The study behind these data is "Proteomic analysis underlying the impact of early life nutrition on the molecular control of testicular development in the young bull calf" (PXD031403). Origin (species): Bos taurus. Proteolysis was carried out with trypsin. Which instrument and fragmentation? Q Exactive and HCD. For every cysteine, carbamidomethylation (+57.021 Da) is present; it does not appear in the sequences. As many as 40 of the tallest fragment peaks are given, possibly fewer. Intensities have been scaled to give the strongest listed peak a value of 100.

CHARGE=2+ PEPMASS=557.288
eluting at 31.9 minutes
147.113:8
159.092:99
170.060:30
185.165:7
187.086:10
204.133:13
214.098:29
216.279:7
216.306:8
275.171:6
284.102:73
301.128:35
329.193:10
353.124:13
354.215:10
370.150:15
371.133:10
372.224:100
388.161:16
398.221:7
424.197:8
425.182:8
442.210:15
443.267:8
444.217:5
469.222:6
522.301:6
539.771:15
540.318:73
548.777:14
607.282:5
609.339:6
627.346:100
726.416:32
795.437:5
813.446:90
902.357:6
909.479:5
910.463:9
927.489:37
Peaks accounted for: y1 +K 147.113, y2 +G 204.133, y3 +A 275.171, y4 +P 372.224, y6 +PA 540.318, y7 +S 627.346, y8 +V 726.416, y9 +S 813.446, y10 +N 927.489, b2 +WN 301.128, b3 +S 388.161, y4-H2O 354.215, y7-H2O 609.339, y9-H2O 795.437, y9-H2O^2+ 398.221, y10-H2O 909.479, y10-NH3 910.463, b2-NH3 284.102, b3-H2O 370.150, b3-NH3 371.133, b4-H2O 469.222, prec-NH3^2+ 548.777, immonium W 159.092
Candidate: WNSVSPAPAGK, probability 99%
Explained intensity: 80%
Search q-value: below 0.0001
Source protein: Metadherin (MTDH, A0A3Q1MQI0)
Protein positions: 305-315
Protein's organism: Bos taurus
Observed mass: 1112.561 Da
Stretches of unproven order: P6-A7